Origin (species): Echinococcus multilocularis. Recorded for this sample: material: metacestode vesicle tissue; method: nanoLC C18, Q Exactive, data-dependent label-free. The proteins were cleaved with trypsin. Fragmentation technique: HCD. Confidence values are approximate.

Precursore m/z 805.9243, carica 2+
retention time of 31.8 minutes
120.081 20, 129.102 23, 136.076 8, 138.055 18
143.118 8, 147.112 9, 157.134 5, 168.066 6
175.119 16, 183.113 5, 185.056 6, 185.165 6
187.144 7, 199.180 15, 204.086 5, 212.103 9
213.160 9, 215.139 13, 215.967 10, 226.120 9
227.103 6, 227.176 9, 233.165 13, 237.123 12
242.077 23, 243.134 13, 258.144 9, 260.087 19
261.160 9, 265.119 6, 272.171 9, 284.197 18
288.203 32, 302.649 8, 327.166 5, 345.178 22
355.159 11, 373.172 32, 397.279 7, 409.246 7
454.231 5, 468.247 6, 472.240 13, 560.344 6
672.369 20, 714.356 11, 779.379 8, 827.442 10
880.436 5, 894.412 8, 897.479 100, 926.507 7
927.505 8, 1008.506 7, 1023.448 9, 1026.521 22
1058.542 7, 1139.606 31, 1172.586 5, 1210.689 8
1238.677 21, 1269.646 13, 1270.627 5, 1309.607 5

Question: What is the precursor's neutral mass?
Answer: 1609.834 Da, which is the difference m/z − 1.00728 multiplied by 2.

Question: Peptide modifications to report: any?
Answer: None to report.

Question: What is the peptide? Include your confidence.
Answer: DSGIVLEPQPATDLR
Conf.: firm, 99%

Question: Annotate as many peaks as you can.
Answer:
175.119  y1
288.203  y2
672.369  y6
897.479  y8
1026.521  y9
1139.606  y10
1238.677  y11
260.087  b3
373.172  b4
472.240  b5
1008.506  y9-H2O
185.056  b2-H2O
242.077  b3-H2O
355.159  b4-H2O
454.231  b5-H2O
345.178  a4
185.165  int IV-CO
213.160  int IV
215.139  int LE-CO
226.120  int PQ
227.103  int EP
243.134  int LE
258.144  int SGI
468.247  int LEPQ

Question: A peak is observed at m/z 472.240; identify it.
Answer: The ion b5 gives the peak at m/z 472.240; it corresponds to the first 5 residues (DSGIV), charge 1+.

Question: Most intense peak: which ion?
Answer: m/z 897.479 is identified as y8, representing the last 8 residues (PQPATDLR), charge 1+.

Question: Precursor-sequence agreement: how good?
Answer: The m/z should be 805.9229 in theory, so the error is +1.8 ppm.